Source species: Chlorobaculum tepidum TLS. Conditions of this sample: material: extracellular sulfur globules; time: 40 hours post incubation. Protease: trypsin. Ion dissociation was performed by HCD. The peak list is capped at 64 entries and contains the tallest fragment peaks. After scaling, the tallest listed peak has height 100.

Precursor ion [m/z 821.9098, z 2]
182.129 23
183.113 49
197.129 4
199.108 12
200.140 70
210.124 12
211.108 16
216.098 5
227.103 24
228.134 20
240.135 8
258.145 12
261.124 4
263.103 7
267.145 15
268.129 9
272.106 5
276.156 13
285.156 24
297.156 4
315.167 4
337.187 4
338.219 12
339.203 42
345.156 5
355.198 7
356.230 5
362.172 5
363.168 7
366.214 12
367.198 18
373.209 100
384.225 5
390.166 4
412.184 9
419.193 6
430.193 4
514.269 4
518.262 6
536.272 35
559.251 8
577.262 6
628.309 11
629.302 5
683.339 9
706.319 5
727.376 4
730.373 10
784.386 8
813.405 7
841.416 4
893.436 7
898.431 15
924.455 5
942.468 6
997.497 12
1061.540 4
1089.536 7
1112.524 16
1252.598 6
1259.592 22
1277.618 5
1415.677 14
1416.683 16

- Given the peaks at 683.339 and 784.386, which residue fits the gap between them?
  Peak-to-peak difference 101.047; matches threonine (T), residue mass 101.048.

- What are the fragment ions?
  y2 +EK 276.156, y3 +P 373.209, y4 +Y 536.272, y5 +F 683.339, y6 +T 784.386, y7 +N 898.431, y8 +V 997.497, y9 +D 1112.524, y10 +F 1259.592, y12 +GV 1415.677, b2 +QV 228.134, b3 +G 285.156, b4 +V 384.225, y2-H2O 258.145, y3-H2O 355.198, y4-H2O 518.262, b2-H2O 210.124, b2-NH3 211.108, b3-H2O 267.145, b3-NH3 268.129, b4-H2O 366.214, b4-NH3 367.198, b5-NH3 514.269, b6-H2O 628.309, b7-H2O 727.376, b8-H2O 841.416, b9-H2O 942.468, b10-H2O 1089.536, b11-H2O 1252.598, a2 200.140, a4 356.230, parent-NH3++ 813.405, int(PE-CO) 199.108, int(NT) 216.098, int(PE) 227.103, int(YP) 261.124, int(FD) 263.103, int(VNT-H2O) 297.156, int(VNT) 315.167, int(NTF-H2O) 345.156, int(VFD) 362.172, int(NTF) 363.168, int(YPE) 390.166, int(TFY) 412.184, int(GVFD) 419.193, int(DVNT) 430.193, y12 M+1 1416.683

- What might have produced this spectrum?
  * QVGVFDVNTFYPEK | very strong